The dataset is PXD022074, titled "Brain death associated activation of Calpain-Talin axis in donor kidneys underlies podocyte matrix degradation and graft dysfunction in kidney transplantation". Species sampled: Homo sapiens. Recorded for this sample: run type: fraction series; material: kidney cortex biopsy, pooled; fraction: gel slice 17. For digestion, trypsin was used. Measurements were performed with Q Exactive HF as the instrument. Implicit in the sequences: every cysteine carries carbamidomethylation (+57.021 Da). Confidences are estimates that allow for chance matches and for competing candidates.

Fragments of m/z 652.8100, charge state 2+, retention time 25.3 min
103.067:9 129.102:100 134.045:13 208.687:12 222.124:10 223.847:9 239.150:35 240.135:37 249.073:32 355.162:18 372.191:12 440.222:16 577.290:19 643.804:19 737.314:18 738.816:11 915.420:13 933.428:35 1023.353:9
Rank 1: QKDPVKGMTADD
Est. probability: 90%
Mods: none; Formula: C53H89N15O21S; Monoisotopic mass: 1303.6078 Da; Mass error: -1.8 ppm; Explained intensity: 59%; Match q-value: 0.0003; Observed mass: 1303.605 Da; Residues the ladder does not order: Q1-D3, P4-V5, K6-A10
Assigned peaks: y1 = 134.045, y2 = 249.073, y7 = 737.314, y9 = 933.428, b3 = 372.191, y9-H2O = 915.420, b2-H2O = 239.150, b2-NH3 = 240.135, b3-NH3 = 355.162, b11-H2O(2+) = 577.290, p-H2O(2+) = 643.804